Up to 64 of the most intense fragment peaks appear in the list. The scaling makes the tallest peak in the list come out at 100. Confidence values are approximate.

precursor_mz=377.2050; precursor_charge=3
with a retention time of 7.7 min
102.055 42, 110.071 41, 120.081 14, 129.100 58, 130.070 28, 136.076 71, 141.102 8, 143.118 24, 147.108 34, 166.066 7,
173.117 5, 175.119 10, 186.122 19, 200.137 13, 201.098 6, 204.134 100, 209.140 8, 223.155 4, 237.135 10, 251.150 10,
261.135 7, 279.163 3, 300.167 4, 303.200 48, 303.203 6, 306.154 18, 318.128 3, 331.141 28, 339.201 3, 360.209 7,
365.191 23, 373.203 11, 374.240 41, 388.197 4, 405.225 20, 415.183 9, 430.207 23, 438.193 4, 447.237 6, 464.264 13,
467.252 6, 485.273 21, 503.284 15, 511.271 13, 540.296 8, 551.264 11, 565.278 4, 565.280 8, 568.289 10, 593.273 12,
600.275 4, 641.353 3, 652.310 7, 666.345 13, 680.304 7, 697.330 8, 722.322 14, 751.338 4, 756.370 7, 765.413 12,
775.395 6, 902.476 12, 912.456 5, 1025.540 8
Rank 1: NIHVYEAVGK, very strong
PTMs: none
Mass error: +0.4 ppm
Cleavages seen: 7 of 9
Neutral mass: 1128.593 Da
Peak labels:
  204.13 y2
  303.20 y3
  374.24 y4
  503.28 y5
  666.35 y6
  765.41 y7
  902.48 y8
  365.19 b3
  464.26 b4
  756.37 b6
  186.12 y2-H2O
  485.27 y5-H2O
  447.24 b4-NH3
  200.14 a2
  102.06 immonium E
  110.07 immonium H
  136.08 immonium Y

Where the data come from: Enzyme: trypsin.